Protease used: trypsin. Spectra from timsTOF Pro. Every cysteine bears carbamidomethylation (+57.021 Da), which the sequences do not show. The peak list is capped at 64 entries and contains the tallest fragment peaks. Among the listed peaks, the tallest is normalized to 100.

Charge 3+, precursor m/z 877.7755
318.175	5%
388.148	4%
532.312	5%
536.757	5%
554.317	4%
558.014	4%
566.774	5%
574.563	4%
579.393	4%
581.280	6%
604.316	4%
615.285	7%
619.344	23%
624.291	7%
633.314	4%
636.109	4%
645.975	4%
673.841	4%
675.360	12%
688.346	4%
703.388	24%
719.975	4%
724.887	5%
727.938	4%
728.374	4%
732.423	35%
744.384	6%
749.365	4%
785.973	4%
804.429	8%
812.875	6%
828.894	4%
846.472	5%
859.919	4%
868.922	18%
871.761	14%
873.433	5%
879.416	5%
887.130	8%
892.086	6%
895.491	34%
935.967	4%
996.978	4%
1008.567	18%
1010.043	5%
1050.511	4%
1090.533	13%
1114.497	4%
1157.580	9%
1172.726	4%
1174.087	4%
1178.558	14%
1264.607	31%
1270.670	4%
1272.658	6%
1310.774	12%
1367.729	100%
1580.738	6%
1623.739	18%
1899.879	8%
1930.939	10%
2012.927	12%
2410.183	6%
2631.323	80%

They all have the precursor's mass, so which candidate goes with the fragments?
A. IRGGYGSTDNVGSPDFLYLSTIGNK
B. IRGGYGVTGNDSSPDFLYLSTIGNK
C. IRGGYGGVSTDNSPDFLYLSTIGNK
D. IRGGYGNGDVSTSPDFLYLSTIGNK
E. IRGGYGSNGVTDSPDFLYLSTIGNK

The answer is IRGGYGVTGNDSSPDFLYLSTIGNK, option B.

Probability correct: 0.99
What each peak is: [(318.18, "y3"), (388.15, "internal TGND"), (532.31, "y5"), (536.76, "b11-H2O++"), (604.32, "b6"), (619.34, "y6"), (624.29, "b13-NH3++"), (675.36, "y12-H2O++"), (703.39, "b7"), (732.42, "y7"), (804.43, "b8"), (828.89, "y15++"), (859.92, "b17-H2O++"), (868.92, "b17++"), (871.76, "precursor-H2O+++"), (895.49, "y8"), (1008.57, "y9"), (1050.51, "b20++"), (1090.53, "b11"), (1157.58, "b22++"), (1264.61, "b13"), (1270.67, "y11"), (1367.73, "y12"), (1623.74, "b16"), (1899.88, "b18"), (2631.32, "precursor")]